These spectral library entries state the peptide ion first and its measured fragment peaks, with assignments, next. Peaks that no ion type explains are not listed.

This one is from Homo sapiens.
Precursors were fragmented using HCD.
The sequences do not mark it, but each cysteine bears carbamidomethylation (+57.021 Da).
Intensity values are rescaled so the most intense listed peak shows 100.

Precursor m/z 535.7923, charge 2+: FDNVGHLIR
[
ion 110.072: 11 = imm(H)
ion 120.081: 59 = imm(F)
ion 175.119: 19 = y1
ion 186.124: 13 = NV-CO internal
ion 195.089: 3 = GH internal
ion 214.119: 2 = NV internal
ion 230.077: 8 = DN internal
ion 235.109: 14 = a2
ion 263.104: 25 = b2
ion 269.677: 3 = y4²⁺
ion 288.203: 9 = y2
ion 298.188: 9 = y5²⁺
ion 308.172: 8 = GHL internal
ion 347.719: 3 = y6²⁺
ion 377.146: 22 = b3
ion 401.288: 13 = y3
ion 404.743: 6 = y7²⁺
ion 421.254: 2 = GHLI internal
ion 453.744: 3 = y8-NH3²⁺
ion 462.257: 7 = y8²⁺
ion 538.346: 17 = y4
ion 578.341: 3 = y5-NH3
ion 595.369: 100 = y5
ion 670.303: 3 = b6
ion 694.438: 23 = y6
ion 783.376: 2 = b7
ion 808.479: 26 = y7
ion 923.503: 16 = y8
]
Match probability: 99%

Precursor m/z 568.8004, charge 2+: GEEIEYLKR
[
ion 136.076: 5 = imm(Y)
ion 159.076: 46 = a2
ion 175.119: 41 = y1
ion 187.071: 84 = b2
ion 215.139: 17 = EI-CO internal
ion 241.083: 2 = EE-H2O internal
ion 243.133: 9 = EI internal
ion 259.091: 3 = EE internal
ion 286.186: 4 = y2-NH3
ion 298.103: 5 = b3-H2O
ion 303.214: 15 = y2
ion 316.113: 44 = b3
ion 416.297: 23 = y3
ion 579.361: 61 = y4
ion 691.374: 4 = y5-NH3
ion 708.403: 100 = y5
ion 821.486: 41 = y6
ion 932.527: 4 = y7-H2O
ion 950.529: 27 = y7
]
Match probability: 99%